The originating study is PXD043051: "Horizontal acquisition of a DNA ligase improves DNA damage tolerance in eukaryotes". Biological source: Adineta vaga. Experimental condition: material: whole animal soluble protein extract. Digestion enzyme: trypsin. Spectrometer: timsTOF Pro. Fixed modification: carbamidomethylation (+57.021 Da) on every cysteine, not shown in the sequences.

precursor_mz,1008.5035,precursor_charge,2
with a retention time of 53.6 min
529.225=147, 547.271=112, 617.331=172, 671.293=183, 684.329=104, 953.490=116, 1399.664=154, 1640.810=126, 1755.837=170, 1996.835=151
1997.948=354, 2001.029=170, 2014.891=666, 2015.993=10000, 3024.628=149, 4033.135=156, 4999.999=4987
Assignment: IFDQVEEITKEHGDEVK (good, 90%)
Molecular formula: C88H138N22O32 | Calculated monoisotopic mass: 2014.9848 Da | Precursor mass error: +3.8 ppm | Explained intensity: 59% | Bond coverage: 4 of 16 | Order not fixed by the main ion series: I1-F2, Q4-E11, G13-K17
Identified fragments: precursor = 2015.993; y15 = 1755.837; y14 = 1640.810; y5 = 547.271; y6 = 684.329